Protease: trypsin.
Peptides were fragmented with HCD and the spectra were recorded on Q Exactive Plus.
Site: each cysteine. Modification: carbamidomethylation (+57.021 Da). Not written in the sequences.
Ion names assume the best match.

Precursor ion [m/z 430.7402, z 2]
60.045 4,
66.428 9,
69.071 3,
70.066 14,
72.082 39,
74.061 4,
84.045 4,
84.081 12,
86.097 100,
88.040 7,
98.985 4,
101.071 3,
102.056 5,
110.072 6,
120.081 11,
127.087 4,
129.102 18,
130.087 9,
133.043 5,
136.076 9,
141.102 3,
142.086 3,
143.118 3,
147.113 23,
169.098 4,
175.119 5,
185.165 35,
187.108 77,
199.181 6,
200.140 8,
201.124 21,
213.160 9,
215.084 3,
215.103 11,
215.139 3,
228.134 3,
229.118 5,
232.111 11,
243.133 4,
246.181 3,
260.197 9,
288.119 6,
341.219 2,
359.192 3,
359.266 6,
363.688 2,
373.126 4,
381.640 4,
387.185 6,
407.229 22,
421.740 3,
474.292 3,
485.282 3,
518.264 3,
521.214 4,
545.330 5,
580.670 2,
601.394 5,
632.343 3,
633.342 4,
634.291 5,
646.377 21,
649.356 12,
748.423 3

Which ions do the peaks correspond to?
[(147.113, "y1"), (260.197, "y2"), (359.266, "y3"), (474.292, "y4"), (545.330, "y5"), (646.377, "y6"), (215.103, "b2"), (387.185, "b4"), (129.102, "y1-H2O"), (130.087, "y1-NH3"), (88.040, "a1"), (187.108, "a2"), (359.192, "a4"), (185.165, "int(VL-CO)"), (201.124, "int(VT)"), (213.160, "int(VL)"), (288.119, "int(TAD)"), (72.082, "immonium V"), (74.061, "immonium T"), (84.081, "immonium K-NH3"), (86.097, "immonium L/I")]

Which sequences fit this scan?
DVTADVLK
Probability: 99%

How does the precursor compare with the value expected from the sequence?
A theoretical m/z of 430.7398 puts the error at +0.9 ppm.

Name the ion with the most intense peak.
m/z 86.097 is identified as immonium L/I, representing the immonium ion of leucine or isoleucine.

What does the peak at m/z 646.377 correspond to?
m/z 646.377, ion y6, the last 6 residues (TADVLK), charge 1+.

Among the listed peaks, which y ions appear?
y1, y2, y3, y4, y5 and y6.